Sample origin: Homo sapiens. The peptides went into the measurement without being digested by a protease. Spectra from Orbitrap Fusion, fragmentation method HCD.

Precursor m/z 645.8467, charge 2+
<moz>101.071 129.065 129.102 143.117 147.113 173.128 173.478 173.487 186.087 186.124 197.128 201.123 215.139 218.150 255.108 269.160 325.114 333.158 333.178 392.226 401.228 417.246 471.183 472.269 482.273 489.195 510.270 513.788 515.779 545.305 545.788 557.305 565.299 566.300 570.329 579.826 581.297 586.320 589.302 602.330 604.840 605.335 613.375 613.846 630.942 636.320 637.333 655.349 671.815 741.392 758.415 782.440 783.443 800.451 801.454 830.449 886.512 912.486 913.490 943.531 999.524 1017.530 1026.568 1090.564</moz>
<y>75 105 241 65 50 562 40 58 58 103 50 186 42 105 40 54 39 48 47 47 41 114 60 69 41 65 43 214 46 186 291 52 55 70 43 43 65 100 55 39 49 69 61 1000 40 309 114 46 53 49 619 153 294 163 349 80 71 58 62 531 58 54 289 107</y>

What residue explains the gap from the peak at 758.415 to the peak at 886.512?
Delta = 128.097; match: lysine (K) (residue mass 128.095).

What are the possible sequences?
SLM(ox)GKNVQREL [high, 99%]

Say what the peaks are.
613.846 = precursor-CH4SO++, 758.415 = y6+, 173.128 = a2+, 943.531 = y8+, 545.788 = y9++, 1026.568 = y9-CH4SO+, 513.788 = y9-CH4SO++, 201.123 = b2+, 545.305 = y4+, 417.246 = y3+, 637.333 = precursor-NH3++, 1090.564 = y9+, 101.071 = immonium Q, 886.512 = y7+, 472.269 = y8++, 741.392 = y6-NH3+, 333.158 = internal-M(ox)GK, 515.779 = b9++, 570.329 = y10-CH4SO++, 602.330 = y10++

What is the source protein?
Alpha-protein kinase 1 (ALPK1, Q96QP1), residues 521 to 531.